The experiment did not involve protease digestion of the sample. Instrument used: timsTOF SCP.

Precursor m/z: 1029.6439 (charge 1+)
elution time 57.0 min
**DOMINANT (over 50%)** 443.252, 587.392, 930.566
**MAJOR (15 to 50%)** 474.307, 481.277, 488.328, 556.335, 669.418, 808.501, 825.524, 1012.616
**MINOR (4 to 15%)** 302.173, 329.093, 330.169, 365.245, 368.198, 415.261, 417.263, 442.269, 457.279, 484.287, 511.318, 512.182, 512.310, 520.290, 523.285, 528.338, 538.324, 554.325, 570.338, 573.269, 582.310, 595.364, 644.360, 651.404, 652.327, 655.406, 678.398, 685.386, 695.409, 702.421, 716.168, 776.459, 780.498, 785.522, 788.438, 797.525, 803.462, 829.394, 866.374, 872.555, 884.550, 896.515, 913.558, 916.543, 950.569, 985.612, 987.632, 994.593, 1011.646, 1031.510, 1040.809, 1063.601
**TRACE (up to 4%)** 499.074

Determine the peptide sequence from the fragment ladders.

The precursor, m/z 1029.6439 with charge state 1+, has neutral mass 1028.637 Da.

y ladder from the C-terminus, baseline water + proton = 19.018:
y ion 474.307: +455.289 = a gap, left open
y ion 587.392: +113.085 = L/I
y ion 702.421: +115.029 = D
y ion 803.462: +101.041 = T
y ion 916.543: +113.081 = L/I
Beyond the last y ion, up to the whole peptide (MH+): 113.10 = L/I

Stepping through the b ions from the N-terminus, beginning from a proton (1.007):
b ion 443.252: +442.245 = a gap, left open
b ion 556.335: +113.083 = L/I
b ion 669.418: +113.083 = L/I
b ion 825.524: +156.106 = R
From the final b ion to the full peptide (MH+, water subtracted): 186.11 = a gap consistent with S + V

The steps fix LLTDLLR[186.11 Da], where a mass stands for residues that they leave open. I and L are not distinguished.

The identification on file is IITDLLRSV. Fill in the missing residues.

186.11 = SV (calculated 186.100)
Its calculated mass is 1028.623 Da, and the precursor gives 1028.637.

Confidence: near certain, 99%
Labelled peaks: 474.307 y4; 587.392 y5; 702.421 y6; 803.462 y7; 916.543 y8; 443.252 b4; 556.335 b5; 669.418 b6; 825.524 b7; 457.279 y4-NH3; 685.386 y6-NH3; 538.324 b5-H2O; 651.404 b6-H2O; 808.501 b7-NH3; 415.261 a4; 528.338 a5; 797.525 a7; 1012.616 p-NH3; 330.169 int(ITD)